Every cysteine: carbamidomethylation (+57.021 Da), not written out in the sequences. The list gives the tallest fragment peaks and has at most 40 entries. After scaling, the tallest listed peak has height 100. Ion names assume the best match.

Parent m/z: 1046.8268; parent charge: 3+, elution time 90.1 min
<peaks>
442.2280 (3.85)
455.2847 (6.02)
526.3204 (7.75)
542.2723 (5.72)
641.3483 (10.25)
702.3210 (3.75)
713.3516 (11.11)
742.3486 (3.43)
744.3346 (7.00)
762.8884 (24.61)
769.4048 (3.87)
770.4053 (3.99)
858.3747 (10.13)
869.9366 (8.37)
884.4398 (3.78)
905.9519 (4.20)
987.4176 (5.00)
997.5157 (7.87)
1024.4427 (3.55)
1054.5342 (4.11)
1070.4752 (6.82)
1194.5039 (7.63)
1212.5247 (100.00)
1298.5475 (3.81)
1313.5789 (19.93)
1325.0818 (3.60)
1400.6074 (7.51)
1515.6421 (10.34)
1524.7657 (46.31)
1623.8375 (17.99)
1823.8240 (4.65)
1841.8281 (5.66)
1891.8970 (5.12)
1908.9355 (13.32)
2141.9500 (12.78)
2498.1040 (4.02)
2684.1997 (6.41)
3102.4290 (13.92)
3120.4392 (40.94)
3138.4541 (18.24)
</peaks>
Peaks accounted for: {"y(4)+": 542.27, "y(6)+ +SD": 744.33, "y(7)+ +N": 858.37, "y(8)+ +E": 987.42, "y(10)+ +PQ": 1212.52, "y(11)+ +T": 1313.58, "y(12)+ +S": 1400.61, "y(13)+ +D": 1515.64, "y(16)+ +QVV": 1841.83, "y(19)+ +GGW": 2141.95, "y(22)+ +QDL": 2498.10, "y(24)+ +AD": 2684.20, "b(4)+": 455.28, "b(5)+ +A": 526.32, "b(6)+ +D": 641.35, "b(7)+ +Q": 769.40, "b(8)+ +D": 884.44, "b(9)+ +L": 997.52, "b(10)+ +G": 1054.53, "b(14)+": 1524.77, "b(15)+ +V": 1623.84, "y(10)-H2O+": 1194.50, "y(16)-H2O+": 1823.82, "y(23)-NH3++": 1298.55, "b(18)-H2O+": 1908.94, "p+": 3138.45, "QVVD internal": 442.23}
Proposed peptides:
1) LDLLADQDLGGWQVVDSTPQENSDGYFR	99%
Modifications: none; Formula: C137H204N36O49; Calculated mass: 3137.4578 Da; Error: +0.2 ppm; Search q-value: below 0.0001; Observed mass: 3137.459 Da

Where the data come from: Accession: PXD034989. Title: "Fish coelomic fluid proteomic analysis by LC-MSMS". Enzyme: trypsin. The instrument was timsTOF Pro.